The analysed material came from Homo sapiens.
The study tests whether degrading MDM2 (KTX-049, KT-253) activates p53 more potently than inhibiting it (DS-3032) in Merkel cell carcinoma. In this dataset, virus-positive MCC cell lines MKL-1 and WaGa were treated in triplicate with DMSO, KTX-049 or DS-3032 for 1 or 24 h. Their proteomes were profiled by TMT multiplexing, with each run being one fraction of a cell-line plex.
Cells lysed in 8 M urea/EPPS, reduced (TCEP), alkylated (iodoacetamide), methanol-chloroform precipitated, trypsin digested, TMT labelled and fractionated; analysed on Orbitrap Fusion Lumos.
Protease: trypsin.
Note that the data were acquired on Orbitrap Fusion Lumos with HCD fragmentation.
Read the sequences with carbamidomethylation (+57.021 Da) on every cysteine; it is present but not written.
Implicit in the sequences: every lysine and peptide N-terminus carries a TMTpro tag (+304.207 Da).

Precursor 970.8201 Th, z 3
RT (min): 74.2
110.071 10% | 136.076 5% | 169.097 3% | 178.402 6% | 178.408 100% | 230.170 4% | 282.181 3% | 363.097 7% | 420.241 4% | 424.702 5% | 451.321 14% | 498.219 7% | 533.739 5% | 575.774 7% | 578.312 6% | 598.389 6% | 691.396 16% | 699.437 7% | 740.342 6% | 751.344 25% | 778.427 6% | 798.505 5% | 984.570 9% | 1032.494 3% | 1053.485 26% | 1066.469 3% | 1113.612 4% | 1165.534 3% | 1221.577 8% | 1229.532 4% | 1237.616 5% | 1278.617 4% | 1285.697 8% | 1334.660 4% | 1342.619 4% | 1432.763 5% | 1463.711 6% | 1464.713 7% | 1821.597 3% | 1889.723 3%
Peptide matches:
- DTGISCDPALLPEPNHVMLNHLY, high
Modifications: only the fixed ones | Calculated monoisotopic mass: 2909.4376 Da | Cleavages seen: 9 of 22 | Observed mass: 2909.438 Da | Peptide ends: one end was not made by the enzyme | Order not fixed by the main ion series: T2-G3, C6-D7, P8-A9, P12-E13, P14-Y23
Peak labels: {"1053.49": "b7+", "691.40": "b4+", "110.07": "immonium H", "1221.58": "b9+", "363.10": "internal SCD", "1464.71": "y12+ M+1", "1463.71": "y12+", "578.31": "b3+", "778.43": "b5+", "1237.62": "y10+", "136.08": "immonium Y", "420.24": "b1+", "1334.66": "b10+", "282.18": "internal PAL"}